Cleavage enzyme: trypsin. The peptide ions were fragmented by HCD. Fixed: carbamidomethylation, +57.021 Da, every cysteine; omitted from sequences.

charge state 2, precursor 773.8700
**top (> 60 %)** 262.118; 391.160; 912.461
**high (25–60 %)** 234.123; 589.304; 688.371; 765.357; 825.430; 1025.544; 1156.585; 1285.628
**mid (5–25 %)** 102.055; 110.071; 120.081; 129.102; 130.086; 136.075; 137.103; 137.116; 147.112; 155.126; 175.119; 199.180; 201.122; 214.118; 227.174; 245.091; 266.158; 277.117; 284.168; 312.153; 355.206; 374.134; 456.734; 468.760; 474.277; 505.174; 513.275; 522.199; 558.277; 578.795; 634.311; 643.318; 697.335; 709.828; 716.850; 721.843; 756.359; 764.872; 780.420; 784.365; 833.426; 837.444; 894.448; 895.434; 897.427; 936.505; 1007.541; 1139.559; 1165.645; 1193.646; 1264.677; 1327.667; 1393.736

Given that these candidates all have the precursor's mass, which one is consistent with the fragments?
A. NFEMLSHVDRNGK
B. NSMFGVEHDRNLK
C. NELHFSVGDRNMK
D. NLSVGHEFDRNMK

Choice A (NFEMLSHVDRNGK). Looking at matched b and y ions, we get 17 for A, 2 for B, 2 for C and 2 for D.

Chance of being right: 99%
Fragment matches:
102.055 E immonium
110.071 H immonium
120.081 F immonium
129.102 y1-H2O
130.086 y1-NH3
147.112 y1
201.122 int(LS)
234.123 a2
245.091 b2-NH3
262.118 b2
277.117 int(FE)
374.134 b3-NH3
391.160 b3
456.734 y8 2+
474.277 y4
505.174 b4-NH3
513.275 y9 2+
522.199 b4
578.795 y10 2+
589.304 y5
634.311 y11-H2O 2+
643.318 y11 2+
688.371 y6
716.850 y12 2+
764.872 prec-H2O 2+
765.357 prec-NH3 2+
825.430 y7
894.448 y8-H2O
895.434 y8-NH3
912.461 y8
1007.541 y9-H2O
1025.544 y9
1139.559 y10-NH3
1156.585 y10
1285.628 y11